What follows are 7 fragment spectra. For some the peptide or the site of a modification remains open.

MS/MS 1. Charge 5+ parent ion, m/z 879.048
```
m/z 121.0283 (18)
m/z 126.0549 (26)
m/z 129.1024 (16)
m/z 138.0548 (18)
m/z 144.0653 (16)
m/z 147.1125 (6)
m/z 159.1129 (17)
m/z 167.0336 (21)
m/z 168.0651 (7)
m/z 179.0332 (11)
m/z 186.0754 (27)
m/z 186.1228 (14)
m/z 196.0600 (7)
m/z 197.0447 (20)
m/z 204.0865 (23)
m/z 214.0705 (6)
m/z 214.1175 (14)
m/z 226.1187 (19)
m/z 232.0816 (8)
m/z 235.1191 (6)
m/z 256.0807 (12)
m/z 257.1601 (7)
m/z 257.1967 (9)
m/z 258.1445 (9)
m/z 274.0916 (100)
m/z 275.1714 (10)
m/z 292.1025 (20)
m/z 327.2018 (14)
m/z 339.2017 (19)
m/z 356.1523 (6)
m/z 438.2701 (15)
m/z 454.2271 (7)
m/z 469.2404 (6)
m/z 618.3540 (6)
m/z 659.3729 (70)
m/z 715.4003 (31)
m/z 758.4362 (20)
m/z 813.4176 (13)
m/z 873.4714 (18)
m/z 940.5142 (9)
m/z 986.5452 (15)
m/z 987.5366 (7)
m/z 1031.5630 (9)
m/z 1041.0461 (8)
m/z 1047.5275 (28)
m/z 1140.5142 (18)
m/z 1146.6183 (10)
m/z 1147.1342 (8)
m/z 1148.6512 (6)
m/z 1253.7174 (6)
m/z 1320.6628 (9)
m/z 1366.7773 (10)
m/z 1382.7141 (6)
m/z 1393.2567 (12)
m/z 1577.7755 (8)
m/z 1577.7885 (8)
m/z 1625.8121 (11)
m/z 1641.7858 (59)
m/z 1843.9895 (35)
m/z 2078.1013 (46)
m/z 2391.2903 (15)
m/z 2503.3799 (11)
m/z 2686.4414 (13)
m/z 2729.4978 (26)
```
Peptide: KKTDELPQLVTLPHPNLHGPEILDVPSTVQK, carrying O-linked sugar of composition HexNAc1Hex1NeuAc2 (+947.323 Da) at an undetermined site
Posterior probability: 90%
Competing matches: none
Peak annotations:
| m/z | ion |
|---|---|
| 147.1125 | y1 |
| 275.1714 | y2 |
| 659.3729 | y6 |
| 758.4362 | y7 |
| 873.4714 | y8 |
| 986.5452 | y9 |
| 1843.9895 | y17 |
| 2078.1013 | y19 |
| 1146.6183 | y21++ |
| 2391.2903 | y22 |
| 2729.4978 | y25 |
| 257.1967 | b2 |
| 129.1024 | b2++ |
| 715.4003 | b6 |
| 940.5142 | b8 |
| 1253.7174 | b11 |
| 1366.7773 | b12 |
| 1031.5630 | b18++ |
| 2686.4414 | b24 |
| 1393.2567 | b25++ |
| 257.1601 | y2-H2O |
| 258.1445 | y2-NH3 |
| 618.3540 | b11-H2O++ |
| 138.0548 | HexNAc fragment oxonium |
| 144.0653 | HexNAc fragment oxonium |
| 168.0651 | HexNAc-2H2O oxonium |
| 186.0754 | HexNAc-H2O oxonium |
| 204.0865 | HexNAc oxonium |
| 274.0916 | NeuAc-H2O oxonium |
| 292.1025 | NeuAc oxonium |
| 1148.6512 | Y0+++ |
| 226.1187 | internal PQ |
| 235.1191 | internal PH |
| 339.2017 | internal LPQ |
| 438.2701 | internal PQLV |

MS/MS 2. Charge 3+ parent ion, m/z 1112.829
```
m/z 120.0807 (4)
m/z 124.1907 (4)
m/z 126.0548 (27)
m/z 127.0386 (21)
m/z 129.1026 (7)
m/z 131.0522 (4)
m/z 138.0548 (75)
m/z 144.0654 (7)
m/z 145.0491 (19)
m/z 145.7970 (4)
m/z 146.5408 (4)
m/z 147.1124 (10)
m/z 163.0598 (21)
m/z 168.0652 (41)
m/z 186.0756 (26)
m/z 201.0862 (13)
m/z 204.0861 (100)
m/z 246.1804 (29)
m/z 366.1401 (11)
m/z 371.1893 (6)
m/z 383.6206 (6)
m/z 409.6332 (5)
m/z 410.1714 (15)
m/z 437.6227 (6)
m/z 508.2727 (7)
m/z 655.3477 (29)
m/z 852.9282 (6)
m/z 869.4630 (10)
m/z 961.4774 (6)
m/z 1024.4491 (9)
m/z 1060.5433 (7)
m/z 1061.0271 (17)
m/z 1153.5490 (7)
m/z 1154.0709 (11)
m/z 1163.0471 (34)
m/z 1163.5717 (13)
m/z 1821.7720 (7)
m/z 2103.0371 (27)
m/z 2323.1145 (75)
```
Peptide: unidentified

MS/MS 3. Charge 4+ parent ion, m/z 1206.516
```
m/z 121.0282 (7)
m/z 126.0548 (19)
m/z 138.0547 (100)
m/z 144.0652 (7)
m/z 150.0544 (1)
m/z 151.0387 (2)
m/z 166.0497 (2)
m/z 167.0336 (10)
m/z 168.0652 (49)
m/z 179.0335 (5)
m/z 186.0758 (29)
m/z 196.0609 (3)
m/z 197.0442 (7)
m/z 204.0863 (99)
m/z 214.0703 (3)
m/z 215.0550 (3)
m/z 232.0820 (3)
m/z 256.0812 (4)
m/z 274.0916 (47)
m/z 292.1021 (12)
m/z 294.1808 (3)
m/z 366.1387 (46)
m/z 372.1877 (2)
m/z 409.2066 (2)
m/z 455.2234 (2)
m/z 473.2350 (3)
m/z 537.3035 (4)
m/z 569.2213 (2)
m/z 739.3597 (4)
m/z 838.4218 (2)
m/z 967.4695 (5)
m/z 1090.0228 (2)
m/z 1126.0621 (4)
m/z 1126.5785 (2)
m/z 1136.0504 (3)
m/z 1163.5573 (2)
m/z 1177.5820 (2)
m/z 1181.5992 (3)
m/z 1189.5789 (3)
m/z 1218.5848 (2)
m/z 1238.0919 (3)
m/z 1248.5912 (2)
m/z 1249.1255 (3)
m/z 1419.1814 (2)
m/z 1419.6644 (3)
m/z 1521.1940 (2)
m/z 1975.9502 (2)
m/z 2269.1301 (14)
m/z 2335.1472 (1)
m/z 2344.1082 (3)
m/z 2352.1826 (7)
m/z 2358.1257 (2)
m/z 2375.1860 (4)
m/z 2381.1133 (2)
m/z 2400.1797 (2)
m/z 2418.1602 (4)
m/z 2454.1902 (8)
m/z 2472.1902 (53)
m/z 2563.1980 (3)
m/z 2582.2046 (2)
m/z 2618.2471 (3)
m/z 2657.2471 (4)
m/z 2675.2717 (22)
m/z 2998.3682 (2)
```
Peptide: KQDTPQYN(HexNAc5Hex5Fuc1NeuAc2)LTIEVSDKDFK
Posterior probability: 90%
Competing matches: none
Peak annotations:
| m/z | ion |
|---|---|
| 294.1808 | y2 |
| 409.2066 | y3 |
| 537.3035 | y4 |
| 739.3597 | y6 |
| 838.4218 | y7 |
| 967.4695 | y8 |
| 1181.5992 | y10 |
| 372.1877 | b3 |
| 473.2350 | b4 |
| 1189.5789 | b10 |
| 1975.9502 | b17 |
| 455.2234 | b4-H2O |
| 138.0547 | HexNAc fragment oxonium |
| 144.0652 | HexNAc fragment oxonium |
| 168.0652 | HexNAc-2H2O oxonium |
| 186.0758 | HexNAc-H2O oxonium |
| 204.0863 | HexNAc oxonium |
| 274.0916 | NeuAc-H2O oxonium |
| 292.1021 | NeuAc oxonium |
| 366.1387 | HexHexNAc oxonium |
| 1419.1814 | Y3++ |
| 2269.1301 | Y0 |
| 2472.1902 | Y1 |
| 2618.2471 | Y1+Fuc |
| 2675.2717 | Y2 |

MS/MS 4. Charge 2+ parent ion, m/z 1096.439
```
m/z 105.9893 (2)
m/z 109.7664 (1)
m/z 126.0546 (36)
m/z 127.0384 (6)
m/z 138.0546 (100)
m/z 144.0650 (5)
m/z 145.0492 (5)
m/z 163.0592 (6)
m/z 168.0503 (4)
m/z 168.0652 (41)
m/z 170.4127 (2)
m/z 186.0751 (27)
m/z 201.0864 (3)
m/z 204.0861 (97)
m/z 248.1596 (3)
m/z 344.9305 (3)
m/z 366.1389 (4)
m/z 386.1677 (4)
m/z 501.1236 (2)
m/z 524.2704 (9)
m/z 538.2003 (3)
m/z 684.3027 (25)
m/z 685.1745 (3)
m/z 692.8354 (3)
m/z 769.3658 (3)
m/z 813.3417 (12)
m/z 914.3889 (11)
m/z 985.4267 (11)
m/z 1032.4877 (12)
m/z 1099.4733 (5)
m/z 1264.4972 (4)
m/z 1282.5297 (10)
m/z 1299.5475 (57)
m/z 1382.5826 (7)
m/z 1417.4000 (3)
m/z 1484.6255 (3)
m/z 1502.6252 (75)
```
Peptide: AEN(HexNAc2Hex3)ATEC(cam)FETK
Posterior probability: 90%
Competing matches: none
Peak annotations:
| m/z | ion |
|---|---|
| 248.1596 | y2 |
| 524.2704 | y4 |
| 684.3027 | y5 |
| 813.3417 | y6 |
| 914.3889 | y7 |
| 985.4267 | y8 |
| 1099.4733 | y9 |
| 201.0864 | b2 |
| 386.1677 | b4 |
| 138.0546 | HexNAc fragment oxonium |
| 144.0650 | HexNAc fragment oxonium |
| 168.0652 | HexNAc-2H2O oxonium |
| 186.0751 | HexNAc-H2O oxonium |
| 204.0861 | HexNAc oxonium |
| 366.1389 | HexHexNAc oxonium |
| 1299.5475 | Y0 |
| 1502.6252 | Y1 |

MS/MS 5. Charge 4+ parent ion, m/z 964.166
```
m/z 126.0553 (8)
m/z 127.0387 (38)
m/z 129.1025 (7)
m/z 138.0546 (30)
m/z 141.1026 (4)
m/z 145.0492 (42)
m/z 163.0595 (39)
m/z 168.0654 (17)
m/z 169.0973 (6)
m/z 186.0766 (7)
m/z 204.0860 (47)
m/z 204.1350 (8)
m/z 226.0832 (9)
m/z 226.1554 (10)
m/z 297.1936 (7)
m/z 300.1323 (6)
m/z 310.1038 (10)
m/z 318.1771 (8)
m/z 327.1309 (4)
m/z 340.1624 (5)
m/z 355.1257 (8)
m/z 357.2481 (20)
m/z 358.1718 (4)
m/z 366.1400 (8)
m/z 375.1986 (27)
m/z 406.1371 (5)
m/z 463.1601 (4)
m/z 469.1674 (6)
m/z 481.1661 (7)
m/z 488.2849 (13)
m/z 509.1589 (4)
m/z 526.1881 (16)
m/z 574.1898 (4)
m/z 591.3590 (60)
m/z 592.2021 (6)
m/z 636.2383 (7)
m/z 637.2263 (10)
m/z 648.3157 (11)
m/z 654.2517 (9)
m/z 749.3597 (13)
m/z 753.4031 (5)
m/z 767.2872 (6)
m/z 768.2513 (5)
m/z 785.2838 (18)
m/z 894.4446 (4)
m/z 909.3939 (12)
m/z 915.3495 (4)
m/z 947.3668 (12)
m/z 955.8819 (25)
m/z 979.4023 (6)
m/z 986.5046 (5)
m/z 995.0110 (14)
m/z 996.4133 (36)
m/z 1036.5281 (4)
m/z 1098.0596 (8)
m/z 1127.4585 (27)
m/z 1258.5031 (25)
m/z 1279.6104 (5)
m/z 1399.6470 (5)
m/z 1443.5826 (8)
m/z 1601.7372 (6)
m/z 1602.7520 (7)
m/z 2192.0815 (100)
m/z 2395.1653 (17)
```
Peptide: APKPVEMVEN(HexNAc2Hex9)STDPHPIK
Posterior probability: 90%
Competing matches: none
Peak annotations:
| m/z | ion |
|---|---|
| 357.2481 | y3 |
| 591.3590 | y5 |
| 169.0973 | b2 |
| 297.1936 | b3 |
| 753.4031 | b7 |
| 129.1025 | y1-H2O |
| 141.1026 | a2 |
| 138.0546 | HexNAc fragment oxonium |
| 168.0654 | HexNAc-2H2O oxonium |
| 186.0766 | HexNAc-H2O oxonium |
| 204.0860 | HexNAc oxonium |
| 366.1400 | HexHexNAc oxonium |
| 995.0110 | Y0++ |
| 2192.0815 | Y1 |
| 2395.1653 | Y2 |

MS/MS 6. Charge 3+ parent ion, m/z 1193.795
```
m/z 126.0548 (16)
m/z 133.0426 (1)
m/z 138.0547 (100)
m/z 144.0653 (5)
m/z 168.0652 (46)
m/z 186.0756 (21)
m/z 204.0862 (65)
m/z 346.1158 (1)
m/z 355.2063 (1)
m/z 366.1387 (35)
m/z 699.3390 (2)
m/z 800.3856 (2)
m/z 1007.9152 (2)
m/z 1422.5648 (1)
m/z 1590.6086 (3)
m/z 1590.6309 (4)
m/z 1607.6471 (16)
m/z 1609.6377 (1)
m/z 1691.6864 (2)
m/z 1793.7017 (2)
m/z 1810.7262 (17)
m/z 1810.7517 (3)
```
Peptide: NAC(cam)C(cam)STNTSQEAHK plus an N-glycan near 1972 Da; its composition is open
Posterior probability: 90%
Competing matches: none
Peak annotations:
| m/z | ion |
|---|---|
| 355.2063 | y3 |
| 699.3390 | y6 |
| 800.3856 | y7 |
| 1422.5648 | y12 |
| 346.1158 | b3 |
| 138.0547 | HexNAc fragment oxonium |
| 144.0653 | HexNAc fragment oxonium |
| 168.0652 | HexNAc-2H2O oxonium |
| 186.0756 | HexNAc-H2O oxonium |
| 204.0862 | HexNAc oxonium |
| 366.1387 | HexHexNAc oxonium |
| 1607.6471 | Y0 |
| 1810.7262 | Y1 |
| 133.0426 | Imm-C(cam) |

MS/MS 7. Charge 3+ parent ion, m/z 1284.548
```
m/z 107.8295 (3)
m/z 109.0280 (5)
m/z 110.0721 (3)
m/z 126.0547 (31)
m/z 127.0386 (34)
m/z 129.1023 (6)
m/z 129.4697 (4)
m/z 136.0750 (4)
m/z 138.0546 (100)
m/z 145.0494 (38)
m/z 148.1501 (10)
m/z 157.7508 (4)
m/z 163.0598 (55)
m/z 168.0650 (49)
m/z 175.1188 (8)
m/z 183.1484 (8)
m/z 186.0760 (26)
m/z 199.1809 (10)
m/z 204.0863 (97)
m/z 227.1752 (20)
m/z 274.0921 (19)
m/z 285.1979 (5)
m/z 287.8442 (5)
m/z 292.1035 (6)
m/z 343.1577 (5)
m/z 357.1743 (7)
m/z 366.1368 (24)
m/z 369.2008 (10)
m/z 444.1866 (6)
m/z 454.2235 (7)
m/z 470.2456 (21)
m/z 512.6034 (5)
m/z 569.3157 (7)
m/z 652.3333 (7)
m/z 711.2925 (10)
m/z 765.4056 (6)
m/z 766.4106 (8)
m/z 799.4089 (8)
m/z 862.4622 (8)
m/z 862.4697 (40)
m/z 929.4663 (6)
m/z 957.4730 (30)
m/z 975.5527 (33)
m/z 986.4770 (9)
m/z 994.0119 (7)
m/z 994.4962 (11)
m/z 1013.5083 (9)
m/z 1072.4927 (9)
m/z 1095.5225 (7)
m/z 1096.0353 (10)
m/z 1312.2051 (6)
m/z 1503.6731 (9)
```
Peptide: none found

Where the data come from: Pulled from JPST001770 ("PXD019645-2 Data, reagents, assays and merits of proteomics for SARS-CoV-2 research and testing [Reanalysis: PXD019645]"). The study provides deep-scale proteomes of cell lines used in SARS-CoV-2 research (Calu-3, Caco-2, ACE2-transfected A549 and Vero E6) and follows proteome changes in Vero E6 cells on viral infection. It also builds spectral libraries for DIA and PRM assays of SARS-CoV-2 proteins. The digestion used trypsin. Spectra were acquired on Orbitrap Fusion Lumos.